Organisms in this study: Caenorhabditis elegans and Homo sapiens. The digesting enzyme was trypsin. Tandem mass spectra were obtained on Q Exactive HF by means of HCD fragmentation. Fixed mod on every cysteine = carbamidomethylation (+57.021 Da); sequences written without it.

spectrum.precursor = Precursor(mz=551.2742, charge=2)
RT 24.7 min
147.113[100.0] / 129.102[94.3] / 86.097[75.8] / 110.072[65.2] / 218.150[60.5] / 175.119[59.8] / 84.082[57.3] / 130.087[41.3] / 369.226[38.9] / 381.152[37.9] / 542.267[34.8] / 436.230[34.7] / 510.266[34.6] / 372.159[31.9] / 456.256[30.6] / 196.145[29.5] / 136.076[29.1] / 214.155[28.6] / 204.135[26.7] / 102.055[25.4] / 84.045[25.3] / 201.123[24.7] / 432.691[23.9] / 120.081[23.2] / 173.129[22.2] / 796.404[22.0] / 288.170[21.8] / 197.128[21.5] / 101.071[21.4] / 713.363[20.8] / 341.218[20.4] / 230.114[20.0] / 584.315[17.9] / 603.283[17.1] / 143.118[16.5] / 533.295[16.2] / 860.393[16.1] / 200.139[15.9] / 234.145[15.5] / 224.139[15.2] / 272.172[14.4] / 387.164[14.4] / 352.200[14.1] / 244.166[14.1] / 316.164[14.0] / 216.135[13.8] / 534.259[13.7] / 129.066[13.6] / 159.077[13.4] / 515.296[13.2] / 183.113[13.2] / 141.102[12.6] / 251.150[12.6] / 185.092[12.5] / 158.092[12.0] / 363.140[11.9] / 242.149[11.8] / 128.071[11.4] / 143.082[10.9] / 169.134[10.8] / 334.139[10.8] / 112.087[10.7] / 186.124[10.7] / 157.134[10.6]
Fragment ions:
Imm-L/I	86.097
y1	175.119
y3	369.226
p-H2O++	542.267
b3-NH3	372.159
y4	456.256
a2	214.155
Imm-E	102.055
Imm-E-H2O	84.045
a1	101.071
y6	713.363
y5	584.315
y7	860.393
b2-H2O	224.139
y2	272.172
y3-NH3	352.200
y1-NH3	158.092
b2	242.149
Imm-R-NH3	112.087
Suggested sequence: QIM[Oxidation]EQSPPR
Assignment confidence: confident, 99%
Mods: oxidation on M3 | Molecular formula: C45H76N14O16S | Explained intensity: 31% | Bond coverage: 7 of 8 | Protein: Vacuolar protein sorting-associated protein 13 (vps-13a, Q94010) | Residues: 1195-1203 | Organism: Caenorhabditis elegans | Precursor neutral mass: 1100.534 Da | Order taken from the database: Q1-I2